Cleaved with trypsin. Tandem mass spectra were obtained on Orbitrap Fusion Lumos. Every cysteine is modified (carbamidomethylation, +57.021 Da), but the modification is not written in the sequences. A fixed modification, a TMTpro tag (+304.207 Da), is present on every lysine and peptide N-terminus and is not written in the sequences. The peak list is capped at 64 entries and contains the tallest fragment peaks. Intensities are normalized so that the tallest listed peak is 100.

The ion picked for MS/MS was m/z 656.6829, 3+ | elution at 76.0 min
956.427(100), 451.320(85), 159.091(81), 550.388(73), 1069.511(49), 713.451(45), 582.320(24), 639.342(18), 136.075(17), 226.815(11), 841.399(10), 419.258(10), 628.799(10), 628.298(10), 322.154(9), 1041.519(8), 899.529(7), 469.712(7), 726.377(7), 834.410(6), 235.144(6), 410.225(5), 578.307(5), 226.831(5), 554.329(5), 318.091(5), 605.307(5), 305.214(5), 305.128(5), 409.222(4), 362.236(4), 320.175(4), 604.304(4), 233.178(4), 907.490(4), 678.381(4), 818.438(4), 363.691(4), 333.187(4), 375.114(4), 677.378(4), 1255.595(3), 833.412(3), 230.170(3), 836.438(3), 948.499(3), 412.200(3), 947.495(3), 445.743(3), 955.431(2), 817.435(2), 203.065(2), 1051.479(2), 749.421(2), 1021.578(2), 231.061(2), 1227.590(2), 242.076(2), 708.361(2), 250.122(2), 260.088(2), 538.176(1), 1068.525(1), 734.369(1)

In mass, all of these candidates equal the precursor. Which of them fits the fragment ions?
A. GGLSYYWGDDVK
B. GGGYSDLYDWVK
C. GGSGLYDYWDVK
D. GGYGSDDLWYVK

GGYGSDDLWYVK, listed as D.

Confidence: confident
Interpreted peaks: 956.427 = b7; 451.320 = y1; 159.091 = imm W; 550.388 = y2; 1069.511 = b8; 713.451 = y3; 582.320 = b3; 639.342 = b4; 136.075 = imm Y; 841.399 = b6; 419.258 = b2; 1041.519 = a8; 899.529 = y4; 726.377 = b5; 554.329 = a3; 318.091 = internal SDD; 305.214 = intact tag; 362.236 = b1; 375.114 = internal GSDD; 1255.595 = b9; 203.065 = internal SD; 231.061 = internal DD; 1227.590 = a9; 242.076 = internal GSD-H2O; 708.361 = b5-H2O; 260.088 = internal GSD
Probably co-isolated: ADSVASALITQGVDASR [z=3] - 333.187 = y3; 578.307 = b3; 604.304 = y6; 677.378 = b4; 833.412 = y8